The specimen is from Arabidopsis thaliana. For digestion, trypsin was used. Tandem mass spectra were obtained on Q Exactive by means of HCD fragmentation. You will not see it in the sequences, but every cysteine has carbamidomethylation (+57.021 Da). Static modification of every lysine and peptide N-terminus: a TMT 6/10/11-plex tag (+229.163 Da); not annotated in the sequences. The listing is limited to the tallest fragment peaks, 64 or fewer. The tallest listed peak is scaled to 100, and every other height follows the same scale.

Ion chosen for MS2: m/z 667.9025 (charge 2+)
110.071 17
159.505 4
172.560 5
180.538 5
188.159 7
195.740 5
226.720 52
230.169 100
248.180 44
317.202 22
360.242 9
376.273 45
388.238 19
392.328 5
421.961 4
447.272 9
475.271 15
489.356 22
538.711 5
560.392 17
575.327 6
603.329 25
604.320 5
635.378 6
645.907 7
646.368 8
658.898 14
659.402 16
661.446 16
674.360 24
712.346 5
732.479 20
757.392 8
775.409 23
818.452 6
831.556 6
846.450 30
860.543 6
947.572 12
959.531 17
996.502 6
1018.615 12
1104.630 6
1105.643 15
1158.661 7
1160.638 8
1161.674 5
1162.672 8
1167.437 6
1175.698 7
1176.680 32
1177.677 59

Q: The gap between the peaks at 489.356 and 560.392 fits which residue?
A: Spacing 71.036 -> alanine (A), residue mass 71.037.

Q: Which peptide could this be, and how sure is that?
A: SASQATALK
Estimated probability: 99%

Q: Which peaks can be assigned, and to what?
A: y_1 376.27; y_2 489.36; y_3 560.39; y_4 661.45; y_5 732.48; y_6 860.54; y_7 947.57; y_8 1018.62; b_1 317.20; b_2 388.24; b_3 475.27; b_4 603.33; b_5 674.36; b_6 775.41; b_7 846.45; b_8 959.53; b_6-H2O 757.39; a_2 360.24; a_3 447.27; a_4 575.33; a_5 646.37; a_7 818.45; p-H2O 2+ 658.90; p-NH3 2+ 659.40; intact tag 230.17

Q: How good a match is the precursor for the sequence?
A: The expected m/z is 667.9058, making the error -5.0 ppm.

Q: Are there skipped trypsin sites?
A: The peptide contains none.

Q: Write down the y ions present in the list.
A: y1, y2, y3, y4, y5, y6, y7 and y8.

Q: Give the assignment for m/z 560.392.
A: m/z 560.392 is y_3: the last 3 residues (ALK), charge 1+.